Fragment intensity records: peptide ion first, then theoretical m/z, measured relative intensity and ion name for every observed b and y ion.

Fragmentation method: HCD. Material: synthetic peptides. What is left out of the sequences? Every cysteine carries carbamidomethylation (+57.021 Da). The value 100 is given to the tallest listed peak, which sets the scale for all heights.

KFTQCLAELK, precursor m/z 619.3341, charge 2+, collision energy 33
• {147.113, 100} y1
• {260.197, 74} y2
• {276.171, 20} b2
• {389.239, 13} y3
• {425.218, 6} b7^2
• {431.229, 5} y7^2
• {460.277, 19} y4
• {489.739, 5} b8^2
• {505.277, 8} b4
• {546.281, 11} b9^2
• {573.361, 6} y5
• {733.391, 30} y6
• {778.392, 20} b6
• {849.429, 20} b7
• {861.450, 23} y7
• {962.498, 71} y8
• {978.471, 45} b8
• {1091.555, 22} b9
• {1109.566, 48} y9

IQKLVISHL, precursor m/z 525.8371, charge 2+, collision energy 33
• {132.102, 4} y1
• {242.150, 58} b2
• {269.161, 48} y2
• {356.193, 56} y3
• {370.245, 9} b3
• {405.266, 19} y7^2
• {460.290, 40} b8^2
• {469.277, 51} y4
• {483.329, 17} b4
• {568.345, 52} y5
• {582.397, 8} b5
• {681.429, 59} y6
• {695.481, 2} b6
• {782.513, 4} b7
• {809.524, 100} y7
• {919.572, 4} b8
• {937.583, 8} y8

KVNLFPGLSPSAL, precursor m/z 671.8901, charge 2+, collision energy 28
• {132.102, 38} y1
• {203.139, 18} y2
• {228.171, 7} b2
• {387.224, 100} y4
• {455.298, 15} b4
• {474.256, 26} y5
• {478.782, 10} b9^2
• {527.308, 11} b10^2
• {570.824, 6} b11^2
• {602.366, 51} b5
• {606.343, 26} b12^2
• {741.414, 73} y8
• {869.524, 39} b8
• {888.483, 16} y9
• {956.556, 77} b9
• {1140.641, 11} b11
• {1211.678, 12} b12

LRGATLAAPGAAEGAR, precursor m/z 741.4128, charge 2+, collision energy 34
• {175.119, 100} y1
• {270.192, 20} b2
• {303.178, 67} y3
• {454.769, 12} b10^2
• {490.288, 12} b11^2
• {683.420, 27} b7
• {684.871, 17} y15^2
• {728.369, 82} y8
• {754.457, 61} b8
• {799.406, 51} y9
• {870.443, 49} y10
• {983.527, 23} y11
• {1084.575, 24} y12
• {1179.648, 38} b13
• {1212.633, 62} y14
• {1307.707, 16} b15